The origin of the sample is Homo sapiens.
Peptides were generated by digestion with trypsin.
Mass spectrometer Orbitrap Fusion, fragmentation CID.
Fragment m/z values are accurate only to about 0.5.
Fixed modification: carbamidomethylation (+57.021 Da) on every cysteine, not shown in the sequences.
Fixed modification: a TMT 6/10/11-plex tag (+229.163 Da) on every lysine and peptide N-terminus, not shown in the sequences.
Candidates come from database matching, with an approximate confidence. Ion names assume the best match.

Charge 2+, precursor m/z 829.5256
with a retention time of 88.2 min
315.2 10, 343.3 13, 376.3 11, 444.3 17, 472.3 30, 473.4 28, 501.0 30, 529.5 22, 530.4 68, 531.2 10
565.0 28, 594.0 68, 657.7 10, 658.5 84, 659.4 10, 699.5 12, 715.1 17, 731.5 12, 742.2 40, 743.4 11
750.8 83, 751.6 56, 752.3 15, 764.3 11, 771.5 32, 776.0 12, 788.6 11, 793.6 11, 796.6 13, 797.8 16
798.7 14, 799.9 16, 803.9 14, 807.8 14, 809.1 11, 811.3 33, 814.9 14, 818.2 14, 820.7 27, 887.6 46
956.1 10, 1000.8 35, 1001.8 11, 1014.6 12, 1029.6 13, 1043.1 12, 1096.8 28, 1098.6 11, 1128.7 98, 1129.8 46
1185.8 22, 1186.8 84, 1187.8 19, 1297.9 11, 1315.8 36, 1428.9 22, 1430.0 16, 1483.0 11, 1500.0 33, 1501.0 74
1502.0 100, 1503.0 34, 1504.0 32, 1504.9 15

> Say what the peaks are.
y1 = 376.3, y2 = 473.4, y3 = 530.4, y4 = 887.6, y5 = 1000.8, y5++ = 501.0, y6 = 1129.8, y7 = 1186.8, y7++ = 594.0, y8 = 1315.8, b1 = 343.3, b2 = 472.3, b3 = 529.5, b5 = 771.5, b6 = 1128.7, b7 = 1185.8, y8-H2O = 1297.9, a1 = 315.2, a2 or y4++ = 444.3, y8++ or b4 = 658.5, prec-H2O++ = 820.7, y3 isotope = 531.2, y5 isotope = 1001.8, y7 isotope = 1187.8

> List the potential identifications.
- LEGELKGPK [99%]

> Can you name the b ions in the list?
b1, b2, b3, b5, b6 and b7.

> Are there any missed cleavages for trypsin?
1, C-terminal to K6.

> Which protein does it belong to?
Neuroblast differentiation-associated protein AHNAK (AHNAK, Q09666), residues 722 to 730.

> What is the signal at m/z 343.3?
The ion b1 gives the peak at m/z 343.3; it corresponds to the first residue (L), charge 1+.